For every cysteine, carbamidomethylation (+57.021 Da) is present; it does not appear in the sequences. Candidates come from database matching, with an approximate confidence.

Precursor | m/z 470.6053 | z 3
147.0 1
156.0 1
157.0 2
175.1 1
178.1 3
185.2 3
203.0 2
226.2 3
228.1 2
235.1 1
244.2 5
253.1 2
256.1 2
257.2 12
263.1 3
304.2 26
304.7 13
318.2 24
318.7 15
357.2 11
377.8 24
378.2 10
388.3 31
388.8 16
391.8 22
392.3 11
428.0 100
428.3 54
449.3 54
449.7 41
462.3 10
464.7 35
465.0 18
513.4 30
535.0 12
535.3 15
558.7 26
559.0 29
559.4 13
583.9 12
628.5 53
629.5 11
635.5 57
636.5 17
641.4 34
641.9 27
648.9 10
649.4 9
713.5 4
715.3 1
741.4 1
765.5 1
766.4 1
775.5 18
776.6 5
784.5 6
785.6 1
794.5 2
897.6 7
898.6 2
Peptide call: LVREHFDLRPK
Chance of being right: 99%
Modified residues: none
Elemental formula: C64H104N20O16
Precursor mass error: +0.1 ppm
Share of listed intensity explained: 42%
Source protein: S-adenosylmethionine synthase (metK, A0A1E7YYR9)
Residues: 332-342
Peak assignments: b5 = 635.5 | b7^2 = 449.3 | y5 = 628.5 | p-H2O^3 = 464.7 | y6^2 = 388.3 | y4 = 513.4 | b5^2 = 318.2 | b6^2 = 391.8 | y6 = 775.5 | b5 isotope = 636.5 | b9^2 = 583.9 | y4^2 = 257.2 | y5 isotope = 629.5 | y10^2 = 648.9 | b7 = 897.6 | y6 isotope = 776.6 | y2 = 244.2 | y2-H2O = 226.2 | b7 isotope = 898.6

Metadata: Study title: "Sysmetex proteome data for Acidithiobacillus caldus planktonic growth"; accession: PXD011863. The biological material was derived from Acidithiobacillus caldus. Protease used: trypsin. These spectra were measured on LTQ Orbitrap Elite. Low-resolution MS/MS; allow 0.5 m/z on fragment masses.